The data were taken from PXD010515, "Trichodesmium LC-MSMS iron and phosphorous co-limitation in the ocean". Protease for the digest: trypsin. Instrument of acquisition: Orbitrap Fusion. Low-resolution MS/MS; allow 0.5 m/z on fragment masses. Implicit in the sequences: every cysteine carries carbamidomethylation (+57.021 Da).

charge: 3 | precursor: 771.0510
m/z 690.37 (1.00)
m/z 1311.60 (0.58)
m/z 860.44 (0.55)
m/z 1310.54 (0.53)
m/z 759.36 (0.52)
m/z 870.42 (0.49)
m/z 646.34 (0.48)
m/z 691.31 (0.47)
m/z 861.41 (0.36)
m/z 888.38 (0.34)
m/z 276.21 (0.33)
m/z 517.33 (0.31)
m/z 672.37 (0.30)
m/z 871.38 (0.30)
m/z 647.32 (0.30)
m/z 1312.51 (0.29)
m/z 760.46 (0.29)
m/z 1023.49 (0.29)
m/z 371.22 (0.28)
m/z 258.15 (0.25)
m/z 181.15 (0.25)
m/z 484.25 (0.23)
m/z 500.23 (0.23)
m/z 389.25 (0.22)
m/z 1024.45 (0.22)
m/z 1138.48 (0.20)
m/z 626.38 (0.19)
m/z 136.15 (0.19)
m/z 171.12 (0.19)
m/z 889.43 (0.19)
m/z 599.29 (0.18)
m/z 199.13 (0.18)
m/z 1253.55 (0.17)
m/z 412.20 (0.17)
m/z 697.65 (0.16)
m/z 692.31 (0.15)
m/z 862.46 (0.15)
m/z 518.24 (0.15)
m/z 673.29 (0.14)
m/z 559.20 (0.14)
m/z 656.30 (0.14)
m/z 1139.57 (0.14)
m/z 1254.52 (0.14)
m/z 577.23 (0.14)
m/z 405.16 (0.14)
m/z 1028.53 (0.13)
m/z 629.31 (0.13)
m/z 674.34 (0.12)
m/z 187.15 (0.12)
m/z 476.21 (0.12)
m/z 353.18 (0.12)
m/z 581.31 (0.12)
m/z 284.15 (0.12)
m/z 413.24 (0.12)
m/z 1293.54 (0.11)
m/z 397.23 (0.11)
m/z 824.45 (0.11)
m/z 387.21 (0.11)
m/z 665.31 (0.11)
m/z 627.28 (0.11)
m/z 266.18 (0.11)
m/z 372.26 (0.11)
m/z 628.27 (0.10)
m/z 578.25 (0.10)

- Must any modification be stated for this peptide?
  Yes, as follows: oxidation on M1.

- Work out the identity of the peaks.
  136.15,immonium Y
258.15,b2-H2O or y2-H2O
276.21,y2 or b2
371.22,y3-H2O
387.21,b3-H2O
389.25,y3
405.16,b3
476.21,b4
500.23,y4-NH3
517.33,y4
559.20,b5-H2O
577.23,b5
629.31,y5-NH3
646.34,y5
656.30,y11^2
672.37,b6-H2O
690.37,b6
691.31,b6 iso1
759.36,y6
760.46,y6 iso1
824.45,b15-H2O^2
860.44,y7
861.41,y7 iso1
870.42,b8-H2O
871.38,b8-H2O iso1
888.38,b8
889.43,b8 iso1
1023.49,y8
1024.45,y8 iso1
1138.48,y9
1139.57,y9 iso1
1253.55,y10
1254.52,y10 iso1
1293.54,y11-NH3
1310.54,y11

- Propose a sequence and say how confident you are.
  - M(ox)KEATLPTIGDDYTLEQIEK: very strong, 99%